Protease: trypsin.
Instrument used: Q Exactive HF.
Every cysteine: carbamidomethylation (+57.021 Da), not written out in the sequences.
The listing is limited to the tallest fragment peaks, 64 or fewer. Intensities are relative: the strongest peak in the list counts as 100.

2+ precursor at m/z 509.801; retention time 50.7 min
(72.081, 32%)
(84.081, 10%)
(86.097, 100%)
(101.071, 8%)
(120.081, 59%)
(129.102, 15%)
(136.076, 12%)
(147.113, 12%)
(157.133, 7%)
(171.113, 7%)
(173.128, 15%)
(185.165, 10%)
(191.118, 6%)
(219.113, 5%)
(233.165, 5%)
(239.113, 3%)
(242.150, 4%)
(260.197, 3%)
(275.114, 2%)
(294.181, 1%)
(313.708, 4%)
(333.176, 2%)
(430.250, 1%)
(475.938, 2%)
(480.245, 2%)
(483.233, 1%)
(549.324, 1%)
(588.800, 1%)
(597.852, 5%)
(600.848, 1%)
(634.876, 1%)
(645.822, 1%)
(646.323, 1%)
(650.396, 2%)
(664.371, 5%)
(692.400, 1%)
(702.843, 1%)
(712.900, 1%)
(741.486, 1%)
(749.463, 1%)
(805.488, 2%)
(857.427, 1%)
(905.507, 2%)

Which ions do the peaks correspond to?
y1 +K	147.11
y3 +GE	333.18
y4 +F	480.25
y6 +AL	664.37
y9 +GAI	905.51
b2 +LG	171.11
b3 +A	242.15
y1-H2O	129.10
immonium K-NH3	84.08
immonium L/I	86.10
immonium F	120.08

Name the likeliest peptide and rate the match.
1) LGAIALFGEK (prob. 99%)